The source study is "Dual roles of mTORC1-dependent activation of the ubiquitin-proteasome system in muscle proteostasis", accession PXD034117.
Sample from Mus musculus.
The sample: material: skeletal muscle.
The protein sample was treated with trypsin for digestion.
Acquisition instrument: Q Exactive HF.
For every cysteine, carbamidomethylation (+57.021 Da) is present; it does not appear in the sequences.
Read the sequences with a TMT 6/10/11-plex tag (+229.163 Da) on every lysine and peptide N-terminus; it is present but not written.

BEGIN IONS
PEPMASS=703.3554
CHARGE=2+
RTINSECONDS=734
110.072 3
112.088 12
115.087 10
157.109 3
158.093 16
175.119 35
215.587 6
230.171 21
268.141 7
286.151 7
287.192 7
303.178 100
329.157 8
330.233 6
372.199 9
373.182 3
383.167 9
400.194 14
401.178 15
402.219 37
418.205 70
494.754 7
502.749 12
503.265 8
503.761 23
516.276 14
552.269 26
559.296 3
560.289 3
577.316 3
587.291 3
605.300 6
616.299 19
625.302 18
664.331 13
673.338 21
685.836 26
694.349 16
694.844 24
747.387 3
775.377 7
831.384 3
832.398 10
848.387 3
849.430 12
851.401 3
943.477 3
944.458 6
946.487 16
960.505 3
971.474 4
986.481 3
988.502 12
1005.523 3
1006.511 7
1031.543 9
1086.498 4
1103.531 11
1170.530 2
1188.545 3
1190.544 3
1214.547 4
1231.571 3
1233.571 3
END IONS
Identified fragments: 175.119 (y1 +R), 303.178 (y3 +GA), 418.205 (y4 +D), 502.749 (y10^2), 287.192 (b1 +G), 402.219 (b2 +D), 503.265 (b3 +T), 560.289 (b4 +G), 775.377 (b6 +NT), 832.398 (b7 +G), 988.502 (b8 +R), 494.754 (b8^2), 1103.531 (b9 +D), 552.269 (b9^2), 616.299 (b11^2 +GA), 157.109 (y1-H2O), 158.093 (y1-NH3), 286.151 (y3-NH3), 400.194 (y4-H2O), 401.178 (y4-NH3), 986.481 (y10-H2O), 971.474 (b8-NH3), 1086.498 (b9-NH3), 747.387 (a6), 960.505 (a8), 694.349 (precursor-H2O^2), 694.844 (precursor-NH3^2), 329.157 (internal-GRD), 112.088 (immonium R-NH3), 230.171 (cleaved tag)
Rank 1: GDTGNTGRDGAR [99%]
Calculated mass: 1404.6909 Da; Matched intensity: 66%; Backbone bonds with an ion: 9 of 11; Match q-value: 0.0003; From protein: Collagen alpha-2(I) chain (Col1a2, Q01149); Species: Mus musculus; Observed mass: 1404.696 Da